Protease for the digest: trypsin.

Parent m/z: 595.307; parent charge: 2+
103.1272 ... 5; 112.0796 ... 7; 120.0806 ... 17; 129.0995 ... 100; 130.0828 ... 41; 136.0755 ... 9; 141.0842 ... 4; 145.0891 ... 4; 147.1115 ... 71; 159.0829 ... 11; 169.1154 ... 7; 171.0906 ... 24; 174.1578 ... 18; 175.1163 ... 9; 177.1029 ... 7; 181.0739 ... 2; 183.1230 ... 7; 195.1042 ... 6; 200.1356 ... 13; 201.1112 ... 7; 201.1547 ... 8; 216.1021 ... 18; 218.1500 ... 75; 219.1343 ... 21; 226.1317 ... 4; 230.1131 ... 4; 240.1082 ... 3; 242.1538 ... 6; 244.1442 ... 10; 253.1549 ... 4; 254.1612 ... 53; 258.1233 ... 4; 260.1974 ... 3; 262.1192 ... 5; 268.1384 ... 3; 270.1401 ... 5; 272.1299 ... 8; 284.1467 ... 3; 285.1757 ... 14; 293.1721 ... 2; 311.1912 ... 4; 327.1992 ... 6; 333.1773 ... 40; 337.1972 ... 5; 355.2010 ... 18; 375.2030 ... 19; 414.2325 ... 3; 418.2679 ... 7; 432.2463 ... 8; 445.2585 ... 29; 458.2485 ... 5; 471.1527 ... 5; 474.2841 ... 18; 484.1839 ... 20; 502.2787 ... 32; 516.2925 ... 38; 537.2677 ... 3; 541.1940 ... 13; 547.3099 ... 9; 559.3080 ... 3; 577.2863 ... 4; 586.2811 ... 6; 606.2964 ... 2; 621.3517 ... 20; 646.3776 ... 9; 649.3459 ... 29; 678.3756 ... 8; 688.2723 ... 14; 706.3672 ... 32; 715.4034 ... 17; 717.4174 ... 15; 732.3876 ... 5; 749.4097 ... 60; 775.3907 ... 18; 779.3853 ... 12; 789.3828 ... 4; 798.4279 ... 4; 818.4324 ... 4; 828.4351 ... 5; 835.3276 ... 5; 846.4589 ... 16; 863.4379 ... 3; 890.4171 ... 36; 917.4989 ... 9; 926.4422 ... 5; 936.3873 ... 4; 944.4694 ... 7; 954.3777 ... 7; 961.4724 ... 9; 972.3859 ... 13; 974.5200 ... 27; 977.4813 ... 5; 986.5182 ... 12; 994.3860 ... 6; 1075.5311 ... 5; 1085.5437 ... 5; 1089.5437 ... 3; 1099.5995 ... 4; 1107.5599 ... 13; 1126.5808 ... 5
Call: NTGAEAVESALK, probability 0.90
Theoretical neutral mass: 1188.5986 Da | Matched intensity: 12% | Order taken from the database: N1-T2, S9-A10
Peak assignments:
147.11: y1+
260.20: y2+
418.27: y4+
547.31: y5+
646.38: y6+
717.42: y7+
846.46: y8+
917.50: y9+
974.52: y10+